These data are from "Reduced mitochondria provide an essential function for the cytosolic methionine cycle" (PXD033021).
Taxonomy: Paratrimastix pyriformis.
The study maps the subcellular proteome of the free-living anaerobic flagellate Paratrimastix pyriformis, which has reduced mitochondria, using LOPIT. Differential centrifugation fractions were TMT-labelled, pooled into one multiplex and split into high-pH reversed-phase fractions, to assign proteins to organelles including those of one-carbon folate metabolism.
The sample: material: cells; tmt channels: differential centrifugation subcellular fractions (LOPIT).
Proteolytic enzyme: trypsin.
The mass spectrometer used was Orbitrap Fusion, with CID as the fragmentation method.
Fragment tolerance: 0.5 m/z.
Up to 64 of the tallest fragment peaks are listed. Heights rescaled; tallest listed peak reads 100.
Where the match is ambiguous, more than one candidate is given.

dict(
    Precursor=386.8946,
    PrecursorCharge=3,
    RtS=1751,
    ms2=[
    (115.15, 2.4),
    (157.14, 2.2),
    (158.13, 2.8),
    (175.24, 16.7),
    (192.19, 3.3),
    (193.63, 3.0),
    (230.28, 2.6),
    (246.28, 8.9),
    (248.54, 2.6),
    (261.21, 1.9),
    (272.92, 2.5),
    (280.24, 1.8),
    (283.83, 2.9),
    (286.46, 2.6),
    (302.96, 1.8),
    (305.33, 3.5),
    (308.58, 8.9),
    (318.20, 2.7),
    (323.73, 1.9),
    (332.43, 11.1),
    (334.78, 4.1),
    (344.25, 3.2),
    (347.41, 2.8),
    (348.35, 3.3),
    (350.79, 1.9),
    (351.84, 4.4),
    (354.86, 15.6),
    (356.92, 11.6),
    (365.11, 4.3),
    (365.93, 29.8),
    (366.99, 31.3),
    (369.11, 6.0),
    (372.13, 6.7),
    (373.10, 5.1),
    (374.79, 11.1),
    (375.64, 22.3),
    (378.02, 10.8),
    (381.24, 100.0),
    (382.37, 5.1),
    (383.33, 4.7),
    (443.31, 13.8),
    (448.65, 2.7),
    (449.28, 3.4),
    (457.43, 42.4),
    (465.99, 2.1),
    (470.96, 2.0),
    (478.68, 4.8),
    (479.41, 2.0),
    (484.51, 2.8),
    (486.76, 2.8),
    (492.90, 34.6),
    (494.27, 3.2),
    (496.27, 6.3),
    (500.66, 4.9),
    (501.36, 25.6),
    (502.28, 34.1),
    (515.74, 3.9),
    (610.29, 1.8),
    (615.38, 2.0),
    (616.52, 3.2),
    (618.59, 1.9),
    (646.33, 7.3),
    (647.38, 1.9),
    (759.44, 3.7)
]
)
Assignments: {"381.24": "p-H2O+++", "457.43": "b5++", "492.90": "b6++", "175.24": "y1", "332.43": "b3++", "246.28": "y2", "496.27": "y4"}
Call: (+229.16)-RYNIHAR (prob. 99%)
Modified residues: a TMT 6/10/11-plex tag on the N-terminus; Error: -0.1 ppm; Explained intensity: 38%; Backbone bonds with an ion: 3 of 6